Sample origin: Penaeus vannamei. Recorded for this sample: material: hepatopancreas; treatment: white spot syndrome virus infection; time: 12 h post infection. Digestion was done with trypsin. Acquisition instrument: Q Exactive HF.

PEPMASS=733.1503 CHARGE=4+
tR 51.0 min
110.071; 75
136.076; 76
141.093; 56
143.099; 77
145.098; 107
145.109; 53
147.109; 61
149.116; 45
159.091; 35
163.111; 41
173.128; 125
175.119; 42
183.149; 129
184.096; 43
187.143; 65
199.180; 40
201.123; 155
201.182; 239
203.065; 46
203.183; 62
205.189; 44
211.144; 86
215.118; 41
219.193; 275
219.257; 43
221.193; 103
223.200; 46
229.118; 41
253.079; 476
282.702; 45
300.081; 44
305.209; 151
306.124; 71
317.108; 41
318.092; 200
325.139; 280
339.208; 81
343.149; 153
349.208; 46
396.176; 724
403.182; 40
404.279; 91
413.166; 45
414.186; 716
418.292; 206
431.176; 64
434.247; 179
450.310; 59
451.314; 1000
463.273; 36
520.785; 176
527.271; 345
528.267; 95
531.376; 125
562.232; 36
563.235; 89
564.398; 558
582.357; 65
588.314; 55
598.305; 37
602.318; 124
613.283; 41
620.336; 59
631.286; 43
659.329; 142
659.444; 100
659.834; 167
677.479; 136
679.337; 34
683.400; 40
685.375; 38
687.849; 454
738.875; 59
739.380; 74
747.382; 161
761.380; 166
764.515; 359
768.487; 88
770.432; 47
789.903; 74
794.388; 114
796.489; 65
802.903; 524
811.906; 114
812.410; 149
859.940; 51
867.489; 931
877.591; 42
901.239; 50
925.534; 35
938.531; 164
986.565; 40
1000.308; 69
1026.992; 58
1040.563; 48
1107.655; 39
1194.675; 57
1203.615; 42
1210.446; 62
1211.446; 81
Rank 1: (itraq8)-IIQHEDYNGFTISN(deam)DISLLK(itraq8)
Estimated confidence: tentative
Other candidates: (itraq8)-IIQHEDYNGFTLSN(deam)DISLLK(itraq8) - tentative
Mass alone cannot separate the I and L versions.
Ion assignments (top candidate): 451.314: y(1) | 564.398: y(2) | 802.903: b(11)-H2O²⁺ | 687.849: b(9)²⁺ | 764.515: y(4) | 418.292: b(1) | 318.092: internal SN(deam)D | 520.785: b(6)²⁺ | 659.834: b(8)²⁺ iso1 | 761.380: b(10)²⁺ | 305.209: cleaved tag | 812.410: b(11)²⁺ iso1 | 659.329: b(8)²⁺ | 677.479: y(3) | 531.376: b(2) | 602.318: b(7)²⁺ | 811.906: b(11)²⁺ | 659.444: b(3) | 136.076: Y immonium | 110.071: H immonium | 796.489: b(4) | 431.176: internal ISN(deam)D | 1026.992: b(15)²⁺ | 1194.675: y(8) | 859.940: b(12)-NH3²⁺ | 1040.563: b(6) | 282.702: y(2)²⁺ | 300.081: internal SN(deam)D-H2O | 1203.615: b(7) | 877.591: y(5) | 1107.655: y(7) | 463.273: b(5)²⁺ | 925.534: b(5) | 679.337: b(9)-NH3²⁺